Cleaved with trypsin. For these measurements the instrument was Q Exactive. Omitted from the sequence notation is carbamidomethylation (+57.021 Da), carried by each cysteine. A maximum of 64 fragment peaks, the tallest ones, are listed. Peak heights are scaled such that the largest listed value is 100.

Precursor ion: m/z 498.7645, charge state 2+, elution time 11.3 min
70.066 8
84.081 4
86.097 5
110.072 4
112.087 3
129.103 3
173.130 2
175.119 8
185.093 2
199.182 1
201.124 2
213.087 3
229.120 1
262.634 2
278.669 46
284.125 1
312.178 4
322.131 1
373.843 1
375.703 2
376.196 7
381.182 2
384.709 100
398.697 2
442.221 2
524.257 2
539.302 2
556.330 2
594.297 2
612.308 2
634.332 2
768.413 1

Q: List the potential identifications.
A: LDPDAGPRR
Conf.: 95%

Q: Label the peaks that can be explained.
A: [(175.119, "y1"), (556.330, "y5"), (278.669, "y5^2"), (768.413, "y7"), (384.709, "y7^2"), (442.221, "y8^2"), (229.120, "b2"), (539.302, "y5-NH3"), (375.703, "y7-H2O^2"), (376.196, "y7-NH3^2"), (201.124, "a2"), (185.093, "int(DP-CO)"), (213.087, "int(DP)"), (284.125, "int(PDA)"), (594.297, "int(PDAGPR)"), (70.066, "immonium P"), (86.097, "immonium L/I"), (112.087, "immonium R-NH3")]